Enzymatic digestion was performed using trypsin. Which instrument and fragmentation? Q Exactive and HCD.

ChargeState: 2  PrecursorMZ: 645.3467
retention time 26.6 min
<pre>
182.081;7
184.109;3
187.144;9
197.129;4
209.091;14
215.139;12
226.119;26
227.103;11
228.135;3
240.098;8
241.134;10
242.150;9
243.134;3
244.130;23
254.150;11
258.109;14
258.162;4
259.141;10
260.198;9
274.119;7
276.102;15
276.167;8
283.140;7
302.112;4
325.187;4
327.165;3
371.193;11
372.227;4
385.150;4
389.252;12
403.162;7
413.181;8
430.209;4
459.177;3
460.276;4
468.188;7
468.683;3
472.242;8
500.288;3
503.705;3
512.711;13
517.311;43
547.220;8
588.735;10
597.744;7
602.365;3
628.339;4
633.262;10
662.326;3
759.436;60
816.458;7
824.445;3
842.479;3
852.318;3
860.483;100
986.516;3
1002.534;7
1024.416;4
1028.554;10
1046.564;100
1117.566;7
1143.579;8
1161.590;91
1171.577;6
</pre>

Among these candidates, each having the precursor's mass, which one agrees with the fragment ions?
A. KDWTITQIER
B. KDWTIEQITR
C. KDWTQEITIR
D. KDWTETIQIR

B = KDWTIEQITR.

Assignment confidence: confident, 99%
Fragment annotation: 187.144 [internal TI-CO] | 197.129 [internal TI-H2O] | 215.139 [internal TI] | 226.119 [b2-H2O] | 227.103 [b2-NH3] | 240.098 [internal EQ-H2O] | 242.150 [internal QI] | 243.134 [internal IE] | 244.130 [b2] | 258.109 [internal EQ] | 259.141 [y2-NH3] | 274.119 [internal DW-CO] | 276.167 [y2] | 302.112 [internal DW] | 371.193 [internal IEQ] | 372.227 [y3-NH3] | 385.150 [internal DWT-H2O] | 389.252 [y3] | 403.162 [internal DWT] | 413.181 [b3-NH3] | 430.209 [b3] | 472.242 [internal TIEQ] | 500.288 [y4-NH3] | 517.311 [y4] | 628.339 [y5-H2O] | 759.436 [y6] | 842.479 [y7-H2O] | 860.483 [y7] | 1028.554 [y8-H2O] | 1046.564 [y8] | 1143.579 [y9-H2O] | 1161.590 [y9]